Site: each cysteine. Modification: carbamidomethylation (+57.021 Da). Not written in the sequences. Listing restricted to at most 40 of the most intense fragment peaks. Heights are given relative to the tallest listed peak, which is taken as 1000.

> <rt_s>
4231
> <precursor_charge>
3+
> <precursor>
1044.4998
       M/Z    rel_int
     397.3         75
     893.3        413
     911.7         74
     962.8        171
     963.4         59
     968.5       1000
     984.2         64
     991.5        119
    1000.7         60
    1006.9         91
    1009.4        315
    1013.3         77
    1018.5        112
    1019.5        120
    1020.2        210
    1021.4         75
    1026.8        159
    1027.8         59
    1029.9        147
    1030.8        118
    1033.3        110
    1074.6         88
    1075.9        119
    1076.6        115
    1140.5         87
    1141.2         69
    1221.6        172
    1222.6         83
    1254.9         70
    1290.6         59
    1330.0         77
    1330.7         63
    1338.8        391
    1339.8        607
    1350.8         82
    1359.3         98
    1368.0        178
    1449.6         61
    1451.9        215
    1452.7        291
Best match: NNPEPWNKLGPN(deam)EQYKFYSVNVDYSK
Confidence: 40%
Other candidates: NNPEPWNKLGPNEQ(deam)YKFYSVNVDYSK (prob. 15%); NNPEPWN(deam)KLGPNEQYKFYSVNVDYSK (prob. 10%); NN(deam)PEPWNKLGPNEQYKFYSVNVDYSK (prob. 5%)
Same sequence; the site is what is uncertain.
Peaks accounted for, assuming the first: {"968.5": "y24^3", "893.3": "y22^3", "1338.8": "y22^2", "1452.7": "y24^2", "1020.2": "y17^2", "1368.0": "b23^2", "1221.6": "y10", "1029.9": "b17^2", "991.5": "y16^2", "1359.3": "b23-H2O^2", "1074.6": "y9", "1140.5": "y19^2", "1222.6": "y10+i", "1330.0": "y22-H2O^2", "397.3": "y3", "911.7": "y8", "1449.6": "b24^2", "963.4": "b8-NH3", "1290.6": "y21^2"}

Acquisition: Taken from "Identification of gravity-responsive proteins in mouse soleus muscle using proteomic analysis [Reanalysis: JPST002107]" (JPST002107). The sample derives from Mus musculus. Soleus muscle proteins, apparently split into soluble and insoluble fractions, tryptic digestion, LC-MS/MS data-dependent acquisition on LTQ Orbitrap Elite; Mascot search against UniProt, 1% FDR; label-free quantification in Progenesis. Proteolysis was carried out with trypsin. Mass spectrometer LTQ Orbitrap Elite, fragmentation CID. MS2 resolution: low (0.5 m/z tolerance).